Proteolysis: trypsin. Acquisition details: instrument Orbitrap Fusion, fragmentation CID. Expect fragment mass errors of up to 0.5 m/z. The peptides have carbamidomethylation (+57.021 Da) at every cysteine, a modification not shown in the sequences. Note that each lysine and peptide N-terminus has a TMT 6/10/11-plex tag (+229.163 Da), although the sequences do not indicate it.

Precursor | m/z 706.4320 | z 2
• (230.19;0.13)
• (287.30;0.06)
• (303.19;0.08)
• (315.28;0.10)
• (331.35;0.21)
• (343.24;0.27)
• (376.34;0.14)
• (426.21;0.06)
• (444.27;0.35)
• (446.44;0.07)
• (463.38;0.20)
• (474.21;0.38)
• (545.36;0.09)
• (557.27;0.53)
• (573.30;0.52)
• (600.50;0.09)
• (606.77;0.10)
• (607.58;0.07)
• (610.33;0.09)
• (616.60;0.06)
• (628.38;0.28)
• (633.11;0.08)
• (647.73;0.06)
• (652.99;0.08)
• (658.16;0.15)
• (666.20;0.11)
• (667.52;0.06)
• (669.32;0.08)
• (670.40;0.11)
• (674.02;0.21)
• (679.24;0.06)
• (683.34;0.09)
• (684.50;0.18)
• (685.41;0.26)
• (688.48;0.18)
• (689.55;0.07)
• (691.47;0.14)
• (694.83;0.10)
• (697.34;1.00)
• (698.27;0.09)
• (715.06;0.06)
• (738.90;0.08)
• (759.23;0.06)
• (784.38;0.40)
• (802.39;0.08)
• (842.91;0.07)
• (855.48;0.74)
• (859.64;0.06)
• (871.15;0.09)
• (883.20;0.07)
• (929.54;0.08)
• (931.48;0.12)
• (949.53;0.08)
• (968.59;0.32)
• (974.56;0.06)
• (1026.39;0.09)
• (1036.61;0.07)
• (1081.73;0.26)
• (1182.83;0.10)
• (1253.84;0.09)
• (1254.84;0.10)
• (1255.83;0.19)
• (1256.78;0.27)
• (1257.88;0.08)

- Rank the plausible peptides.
  TIIASSFSK
Est. probability: 0.99
Alternatives: nothing close

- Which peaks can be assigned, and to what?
  303.19 a1, 331.35 b1, 376.34 y1, 426.21 b2-H2O, 444.27 b2, 446.44 y2-NH3, 463.38 y2, 557.27 b3, 610.33 y3, 628.38 b4, 784.38 y5, 802.39 b6, 855.48 y6, 931.48 b7-H2O, 949.53 b7, 968.59 y7, 1036.61 b8, 1081.73 y8

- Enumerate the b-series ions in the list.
  b1, b2, b3, b4, b6, b7 and b8.

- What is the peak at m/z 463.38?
  The ion at m/z 463.38 is y2, corresponding to the last 2 residues (SK), charge 1+.